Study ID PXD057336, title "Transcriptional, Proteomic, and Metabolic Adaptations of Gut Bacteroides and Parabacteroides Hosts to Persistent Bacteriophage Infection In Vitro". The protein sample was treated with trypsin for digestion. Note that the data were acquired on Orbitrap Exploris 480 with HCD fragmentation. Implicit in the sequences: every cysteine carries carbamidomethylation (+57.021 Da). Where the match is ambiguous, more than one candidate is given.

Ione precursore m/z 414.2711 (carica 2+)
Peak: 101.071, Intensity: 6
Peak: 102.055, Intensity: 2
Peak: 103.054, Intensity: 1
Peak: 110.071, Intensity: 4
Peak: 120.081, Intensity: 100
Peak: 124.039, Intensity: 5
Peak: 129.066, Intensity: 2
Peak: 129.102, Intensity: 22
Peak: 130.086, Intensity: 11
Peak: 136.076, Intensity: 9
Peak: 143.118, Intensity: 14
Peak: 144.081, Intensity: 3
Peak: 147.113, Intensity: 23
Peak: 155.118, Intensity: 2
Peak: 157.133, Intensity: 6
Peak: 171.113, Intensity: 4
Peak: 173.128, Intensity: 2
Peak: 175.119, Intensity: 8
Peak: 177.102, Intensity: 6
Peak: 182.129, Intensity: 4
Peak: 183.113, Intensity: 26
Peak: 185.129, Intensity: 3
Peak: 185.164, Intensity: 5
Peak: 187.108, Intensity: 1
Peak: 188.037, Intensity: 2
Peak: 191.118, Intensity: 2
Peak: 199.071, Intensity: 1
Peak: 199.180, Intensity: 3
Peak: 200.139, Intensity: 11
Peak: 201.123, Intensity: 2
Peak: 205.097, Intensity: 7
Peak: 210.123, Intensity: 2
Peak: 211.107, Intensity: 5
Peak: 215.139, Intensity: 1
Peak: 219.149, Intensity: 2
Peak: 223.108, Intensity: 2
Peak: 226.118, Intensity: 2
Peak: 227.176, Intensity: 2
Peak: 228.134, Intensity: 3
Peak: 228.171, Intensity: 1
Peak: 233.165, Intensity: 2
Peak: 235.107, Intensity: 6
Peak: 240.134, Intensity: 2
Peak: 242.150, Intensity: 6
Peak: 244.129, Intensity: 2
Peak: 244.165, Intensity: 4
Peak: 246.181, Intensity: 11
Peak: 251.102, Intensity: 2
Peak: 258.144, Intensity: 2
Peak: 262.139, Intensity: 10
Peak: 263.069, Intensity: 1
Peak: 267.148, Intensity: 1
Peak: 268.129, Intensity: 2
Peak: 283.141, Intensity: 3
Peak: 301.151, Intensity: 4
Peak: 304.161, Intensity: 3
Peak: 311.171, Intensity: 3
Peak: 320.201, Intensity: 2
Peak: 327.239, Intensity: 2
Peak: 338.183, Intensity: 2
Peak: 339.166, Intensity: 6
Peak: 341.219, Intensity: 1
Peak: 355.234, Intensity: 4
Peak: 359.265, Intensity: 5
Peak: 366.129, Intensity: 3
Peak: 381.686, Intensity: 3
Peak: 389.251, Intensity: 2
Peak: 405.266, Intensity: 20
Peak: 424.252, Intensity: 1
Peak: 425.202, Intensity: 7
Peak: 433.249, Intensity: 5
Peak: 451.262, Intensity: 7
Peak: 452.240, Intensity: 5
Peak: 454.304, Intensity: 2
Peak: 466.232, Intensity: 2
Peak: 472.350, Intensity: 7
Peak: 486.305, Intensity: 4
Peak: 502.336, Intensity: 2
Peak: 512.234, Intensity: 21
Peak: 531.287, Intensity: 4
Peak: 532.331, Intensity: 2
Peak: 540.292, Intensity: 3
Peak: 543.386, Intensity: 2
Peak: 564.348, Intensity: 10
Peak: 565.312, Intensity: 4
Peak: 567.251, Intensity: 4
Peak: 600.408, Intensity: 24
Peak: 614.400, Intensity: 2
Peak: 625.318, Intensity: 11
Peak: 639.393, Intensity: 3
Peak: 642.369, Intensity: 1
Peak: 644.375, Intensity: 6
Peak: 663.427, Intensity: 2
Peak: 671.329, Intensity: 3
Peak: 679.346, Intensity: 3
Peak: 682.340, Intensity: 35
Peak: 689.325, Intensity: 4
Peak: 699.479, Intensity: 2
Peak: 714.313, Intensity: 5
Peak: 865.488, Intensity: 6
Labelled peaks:
y1	147.11
y2	246.18
y3	359.27
y4	472.35
y5	543.39
y6	600.41
y7	699.48
b2	228.13
y1-H2O	129.10
y1-NH3	130.09
y2-H2O	228.17
b2-H2O	210.12
b2-NH3	211.11
b3-H2O	267.15
b3-NH3	268.13
b4-H2O	338.18
b4-NH3	339.17
b5-H2O	451.26
b6-H2O	564.35
a1	101.07
a2	200.14
precursor-H2O(2+)	405.27
internal-GAL	242.15
internal-VGAL	341.22
internal-GALL	355.23
Suggested sequence: QVGALLVK, 0.50; or QVGALIVK, 0.50
The I/L forms fit the peaks equally well.
Apparently also in the isolation window: FGISYDK [z=2] - b2 205.10, y2 262.14, y3 425.20, y4 512.23, y5 625.32, y6 682.34